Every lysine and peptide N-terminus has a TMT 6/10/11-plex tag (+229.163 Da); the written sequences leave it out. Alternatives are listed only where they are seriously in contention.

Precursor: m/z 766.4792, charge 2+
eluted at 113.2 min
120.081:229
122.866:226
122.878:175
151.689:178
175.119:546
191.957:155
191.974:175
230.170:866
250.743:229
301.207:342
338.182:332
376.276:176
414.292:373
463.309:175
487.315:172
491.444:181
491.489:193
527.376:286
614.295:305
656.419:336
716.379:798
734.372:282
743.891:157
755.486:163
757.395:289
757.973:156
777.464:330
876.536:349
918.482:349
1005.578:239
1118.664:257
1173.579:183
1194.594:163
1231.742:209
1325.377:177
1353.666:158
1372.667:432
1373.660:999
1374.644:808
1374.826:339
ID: AILEVSNLSK (99%)
Modifications: only the fixed ones
Chemical formula: C63[13C]8H124N14[15N]2O20
Calculated monoisotopic mass: 1530.9387 Da
Bonds covered: 7 of 9
Annotation:
230.170: intact tag
301.207: b1
376.276: y1
414.292: b2
463.309: y2
527.376: b3
656.419: b4
755.486: b5
777.464: y5
876.536: y6
1005.578: y7
1118.664: y8
1231.742: y9

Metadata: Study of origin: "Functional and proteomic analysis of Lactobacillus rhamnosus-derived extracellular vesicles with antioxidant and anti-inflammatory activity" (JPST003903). Species sampled: Lacticaseibacillus rhamnosus. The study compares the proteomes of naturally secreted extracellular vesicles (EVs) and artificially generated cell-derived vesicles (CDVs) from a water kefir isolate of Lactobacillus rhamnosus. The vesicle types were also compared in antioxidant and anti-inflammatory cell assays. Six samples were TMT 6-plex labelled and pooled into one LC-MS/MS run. Sample conditions: strain: BS-Pro-8 (KCTC 15876BP); material: bacterial vesicles (extracellular vesicles and cell-derived vesicles, pooled); method: TMT 6-plex, nano-LC C18, Orbitrap Exploris 480; tmt channels: extracellular vesicles and cell-derived vesicles. Proteins were digested with trypsin. For these spectra the fragmentation method was HCD.